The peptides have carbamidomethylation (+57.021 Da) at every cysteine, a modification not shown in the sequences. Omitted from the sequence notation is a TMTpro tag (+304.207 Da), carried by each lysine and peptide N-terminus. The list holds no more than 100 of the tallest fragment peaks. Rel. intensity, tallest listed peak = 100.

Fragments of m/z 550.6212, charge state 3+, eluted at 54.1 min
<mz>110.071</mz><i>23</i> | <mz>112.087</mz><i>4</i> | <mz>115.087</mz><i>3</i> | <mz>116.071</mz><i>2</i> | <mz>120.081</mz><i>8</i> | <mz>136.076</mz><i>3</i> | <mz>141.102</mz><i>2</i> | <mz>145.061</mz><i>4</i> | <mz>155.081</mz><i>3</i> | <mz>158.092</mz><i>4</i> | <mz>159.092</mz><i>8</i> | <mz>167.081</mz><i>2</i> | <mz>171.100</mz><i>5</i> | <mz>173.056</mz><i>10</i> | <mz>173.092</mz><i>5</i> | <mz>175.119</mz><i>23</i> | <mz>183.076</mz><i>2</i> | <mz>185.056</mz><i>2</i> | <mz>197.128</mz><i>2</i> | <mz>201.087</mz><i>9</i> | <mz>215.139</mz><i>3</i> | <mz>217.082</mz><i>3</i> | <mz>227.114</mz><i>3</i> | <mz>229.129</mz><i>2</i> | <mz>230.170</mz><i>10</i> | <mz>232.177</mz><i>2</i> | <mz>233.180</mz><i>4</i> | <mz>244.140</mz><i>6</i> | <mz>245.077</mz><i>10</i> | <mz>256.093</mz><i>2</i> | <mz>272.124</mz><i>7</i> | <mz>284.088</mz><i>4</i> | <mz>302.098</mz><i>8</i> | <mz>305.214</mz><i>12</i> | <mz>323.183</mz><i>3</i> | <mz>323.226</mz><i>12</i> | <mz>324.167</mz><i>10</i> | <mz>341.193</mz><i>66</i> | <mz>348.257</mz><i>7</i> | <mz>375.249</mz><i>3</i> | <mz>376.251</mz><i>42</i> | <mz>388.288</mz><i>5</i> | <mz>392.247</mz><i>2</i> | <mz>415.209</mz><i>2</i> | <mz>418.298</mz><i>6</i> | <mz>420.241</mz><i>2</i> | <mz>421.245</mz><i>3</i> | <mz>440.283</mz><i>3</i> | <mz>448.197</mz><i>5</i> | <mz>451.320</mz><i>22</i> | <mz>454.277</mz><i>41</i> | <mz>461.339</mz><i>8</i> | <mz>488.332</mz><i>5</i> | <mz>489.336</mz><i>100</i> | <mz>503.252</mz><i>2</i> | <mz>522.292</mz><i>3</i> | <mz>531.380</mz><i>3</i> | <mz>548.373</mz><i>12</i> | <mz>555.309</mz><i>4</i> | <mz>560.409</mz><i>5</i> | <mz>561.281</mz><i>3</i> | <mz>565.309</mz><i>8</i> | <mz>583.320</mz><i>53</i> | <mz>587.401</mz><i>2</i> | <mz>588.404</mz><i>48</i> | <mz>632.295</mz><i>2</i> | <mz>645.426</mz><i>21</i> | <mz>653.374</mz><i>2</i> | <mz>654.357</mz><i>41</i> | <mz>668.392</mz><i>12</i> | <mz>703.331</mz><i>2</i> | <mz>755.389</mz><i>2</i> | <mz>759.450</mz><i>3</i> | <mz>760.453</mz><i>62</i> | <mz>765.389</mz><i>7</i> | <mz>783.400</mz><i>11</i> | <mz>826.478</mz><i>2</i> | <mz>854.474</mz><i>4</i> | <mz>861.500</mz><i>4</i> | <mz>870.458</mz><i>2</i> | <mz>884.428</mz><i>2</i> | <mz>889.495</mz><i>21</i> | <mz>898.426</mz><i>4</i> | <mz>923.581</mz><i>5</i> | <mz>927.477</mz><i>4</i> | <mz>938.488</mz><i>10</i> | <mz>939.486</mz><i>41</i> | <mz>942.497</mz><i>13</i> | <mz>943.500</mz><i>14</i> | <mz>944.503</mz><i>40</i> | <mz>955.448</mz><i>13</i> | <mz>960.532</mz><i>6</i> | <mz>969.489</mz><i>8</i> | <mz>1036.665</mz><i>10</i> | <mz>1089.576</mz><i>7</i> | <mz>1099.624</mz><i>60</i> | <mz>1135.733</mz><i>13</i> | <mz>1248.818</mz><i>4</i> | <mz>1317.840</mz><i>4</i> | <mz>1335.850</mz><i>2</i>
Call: ALVGDEAELP[Oxidation]CR
Match confidence: 0.90
Modified residues: oxidation on P10; Explained intensity: 35%; Backbone bonds with an ion: 10 of 11; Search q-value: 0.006; Protein: Myelin-oligodendrocyte glycoprotein (Mog, Q63345); Taxon: Rattus norvegicus; Neutral mass: 1648.842 Da
Fragment matches: 112.087 is immonium R-NH3; 158.092 is y1-NH3; 175.119 is y1; 272.124 is VGD internal; 284.088 is GDE-H2O internal; 302.098 is GDE internal; 305.214 is cleaved tag; 348.257 is a1; 376.251 is b1; 448.197 is y3; 461.339 is a2; 489.336 is b2; 560.409 is a3; 561.281 is y4; 588.404 is b3; 645.426 is b4; 760.453 is b5; 861.500 is a6; 889.495 is b6; 960.532 is b7; 1089.576 is b8

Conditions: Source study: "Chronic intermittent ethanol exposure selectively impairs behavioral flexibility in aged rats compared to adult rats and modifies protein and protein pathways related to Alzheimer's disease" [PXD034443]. Source organism: Rattus norvegicus. The digesting enzyme was trypsin. The instrument used was Q Exactive HF.